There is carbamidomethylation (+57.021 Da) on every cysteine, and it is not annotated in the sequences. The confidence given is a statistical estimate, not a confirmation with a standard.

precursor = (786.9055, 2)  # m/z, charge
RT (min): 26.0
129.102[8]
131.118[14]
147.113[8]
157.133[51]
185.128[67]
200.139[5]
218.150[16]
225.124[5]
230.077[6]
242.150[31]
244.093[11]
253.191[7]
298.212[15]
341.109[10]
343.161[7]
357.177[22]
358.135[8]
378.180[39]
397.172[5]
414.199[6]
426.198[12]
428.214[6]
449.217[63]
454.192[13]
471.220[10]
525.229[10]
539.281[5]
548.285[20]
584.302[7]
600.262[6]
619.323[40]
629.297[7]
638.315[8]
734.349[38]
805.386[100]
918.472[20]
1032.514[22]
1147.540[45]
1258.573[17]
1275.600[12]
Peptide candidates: {"ALLQDNIADAVACAK": "confident, 99%"}
PTMs: only the fixed ones
Precursor error: -0.8 ppm
Share of listed intensity explained: 86%
Backbone bonds with an ion: 13 of 14
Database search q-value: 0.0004
From protein: Lysozyme C (LYZ, P61626)
Observed mass: 1571.796 Da
Specificity: one end was not made by the enzyme
Residues the ladder does not order: A1-L2
Peak assignments: y8 at 805.386 | b2 at 185.128 | y4 at 449.217 | a2 at 157.133 | y11 at 1147.540 | y6 at 619.323 | y3 at 378.180 | y7 at 734.349 | internal LQ at 242.150 | y10 at 1032.514 | internal LQD at 357.177 | y5 at 548.285 | y9 at 918.472 | y12-NH3 at 1258.573 | y2 at 218.150 | b3 at 298.212 | y12 at 1275.600 | internal QD at 244.093 | internal LQDN at 471.220 | y1 at 147.113 | internal QDN at 358.135 | y1-H2O at 129.102 | internal DNI at 343.161 | y12-H2O^2+ at 629.297 | internal DN at 230.077 | internal DNIA at 414.199 | y2-H2O at 200.139

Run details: The sample is from Homo sapiens. The protease used was trypsin. These spectra were measured on Q Exactive HF.